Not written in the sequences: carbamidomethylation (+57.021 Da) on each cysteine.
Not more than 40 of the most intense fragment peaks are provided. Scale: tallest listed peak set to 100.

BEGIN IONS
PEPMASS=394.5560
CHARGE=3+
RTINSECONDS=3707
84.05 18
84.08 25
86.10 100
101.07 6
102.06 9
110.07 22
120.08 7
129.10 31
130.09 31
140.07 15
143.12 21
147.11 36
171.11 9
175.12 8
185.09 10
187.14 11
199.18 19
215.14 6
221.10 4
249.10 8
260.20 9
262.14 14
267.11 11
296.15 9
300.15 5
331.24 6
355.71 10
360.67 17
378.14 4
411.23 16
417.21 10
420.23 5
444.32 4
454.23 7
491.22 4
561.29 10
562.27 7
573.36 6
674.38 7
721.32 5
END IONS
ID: QTIEHELALK
Chance of being right: 0.99
Chemical formula: C52H88N14O17
Bonds covered: 7 of 9
Protein match: ATPase family AAA domain-containing protein 3 (atad-3, Q20748)
Precursor neutral mass: 1180.646 Da
Fragment annotation:
imm. L/I	86.10
y(1)	147.11
y(1)-NH3	130.09
y(1)-H2O	129.10
imm. K-NH3	84.08
imm. H	110.07
imm. E-H2O	84.05
b(6)-H2O²⁺	360.67
y(7)-H2O²⁺	411.23
int TI-CO	187.14
int EH	267.11
b(7)-H2O²⁺	417.21
y(6)²⁺	355.71
y(2)	260.20
b(5)-H2O²⁺	296.15
imm. E	102.06
int EH-H2O	249.10
b(4)-H2O	454.23
y(5)	573.36
a(1)	101.07
y(3)	331.24
int TI	215.14
y(7)²⁺	420.23
b(6)-NH3	721.32
y(4)	444.32

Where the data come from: Species in the dataset: Caenorhabditis elegans and Homo sapiens. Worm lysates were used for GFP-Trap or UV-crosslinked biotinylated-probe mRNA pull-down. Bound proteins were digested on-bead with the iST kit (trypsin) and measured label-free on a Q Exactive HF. Enzyme used for proteolysis: trypsin. Spectra were acquired by HCD fragmentation; the instrument was Q Exactive HF.